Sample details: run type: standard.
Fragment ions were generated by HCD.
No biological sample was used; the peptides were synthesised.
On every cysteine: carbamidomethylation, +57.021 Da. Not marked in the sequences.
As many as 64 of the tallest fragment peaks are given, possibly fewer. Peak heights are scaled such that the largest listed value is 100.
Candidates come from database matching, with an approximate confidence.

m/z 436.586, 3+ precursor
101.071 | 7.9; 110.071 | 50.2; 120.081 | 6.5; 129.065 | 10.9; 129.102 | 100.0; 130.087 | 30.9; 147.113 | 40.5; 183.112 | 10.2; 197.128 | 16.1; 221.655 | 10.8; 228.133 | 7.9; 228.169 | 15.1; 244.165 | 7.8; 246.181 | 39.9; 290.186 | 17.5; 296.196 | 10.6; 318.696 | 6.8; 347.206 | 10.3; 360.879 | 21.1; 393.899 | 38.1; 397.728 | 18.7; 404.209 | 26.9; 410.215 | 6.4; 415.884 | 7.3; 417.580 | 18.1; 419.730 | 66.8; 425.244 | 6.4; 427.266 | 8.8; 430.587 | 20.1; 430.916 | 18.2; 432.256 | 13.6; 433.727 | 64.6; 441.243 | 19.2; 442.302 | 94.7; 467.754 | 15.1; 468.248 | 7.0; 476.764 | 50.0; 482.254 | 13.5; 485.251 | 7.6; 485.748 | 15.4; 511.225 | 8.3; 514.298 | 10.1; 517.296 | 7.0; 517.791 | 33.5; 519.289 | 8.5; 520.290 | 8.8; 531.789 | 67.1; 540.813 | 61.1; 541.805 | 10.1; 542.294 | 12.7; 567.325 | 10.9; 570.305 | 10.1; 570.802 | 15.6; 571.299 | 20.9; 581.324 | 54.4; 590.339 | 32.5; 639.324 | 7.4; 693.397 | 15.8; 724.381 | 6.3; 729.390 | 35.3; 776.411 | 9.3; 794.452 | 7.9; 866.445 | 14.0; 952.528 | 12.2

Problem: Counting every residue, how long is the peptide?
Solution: 14 amino acid residues.

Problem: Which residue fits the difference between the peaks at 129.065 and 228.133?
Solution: Measured gap 99.068 versus residue mass 99.068: a match to valine (V).

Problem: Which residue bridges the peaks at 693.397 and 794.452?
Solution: Between the peaks lies a gap of 101.055, matching threonine (T), for which the residue mass is 101.048.

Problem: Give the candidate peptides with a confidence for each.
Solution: GAVKASTGGHPVVK
Est. probability: 99%

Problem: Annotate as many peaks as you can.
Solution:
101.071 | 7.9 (a2); 110.071 | 50.2 (H immonium); 120.081 | 6.5 (none); 129.065 | 10.9 (b2); 129.102 | 100.0 (y1-H2O); 130.087 | 30.9 (y1-NH3); 147.113 | 40.5 (y1); 183.112 | 10.2 (none); 197.128 | 16.1 (PV internal); 221.655 | 10.8 (y4++); 228.133 | 7.9 (b3); 228.169 | 15.1 (y2-H2O); 244.165 | 7.8 (none); 246.181 | 39.9 (y2); 290.186 | 17.5 (y5++); 296.196 | 10.6 (PVV internal); 318.696 | 6.8 (y6++); 347.206 | 10.3 (y7++); 360.879 | 21.1 (y11+++); 393.899 | 38.1 (y12+++); 397.728 | 18.7 (y8++); 404.209 | 26.9 (none); 410.215 | 6.4 (none); 415.884 | 7.3 (none); 417.580 | 18.1 (y13+++); 419.730 | 66.8 (none); 425.244 | 6.4 (none); 427.266 | 8.8 (b5); 430.587 | 20.1 (precursor-H2O+++); 430.916 | 18.2 (none); 432.256 | 13.6 (none); 433.727 | 64.6 (b10++); 441.243 | 19.2 (y9++); 442.302 | 94.7 (y4); 467.754 | 15.1 (y10-H2O++); 468.248 | 7.0 (y10-NH3++); 476.764 | 50.0 (y10++); 482.254 | 13.5 (b11++); 485.251 | 7.6 (none); 485.748 | 15.4 (none); 511.225 | 8.3 (none); 514.298 | 10.1 (b6); 517.296 | 7.0 (none); 517.791 | 33.5 (none); 519.289 | 8.5 (none); 520.290 | 8.8 (none); 531.789 | 67.1 (b12++); 540.813 | 61.1 (y11++); 541.805 | 10.1 (none); 542.294 | 12.7 (none); 567.325 | 10.9 (none); 570.305 | 10.1 (none); 570.802 | 15.6 (none); 571.299 | 20.9 (none); 581.324 | 54.4 (b13++); 590.339 | 32.5 (none); 639.324 | 7.4 (none); 693.397 | 15.8 (y7); 724.381 | 6.3 (none); 729.390 | 35.3 (b9); 776.411 | 9.3 (none); 794.452 | 7.9 (y8); 866.445 | 14.0 (b10); 952.528 | 12.2 (y10)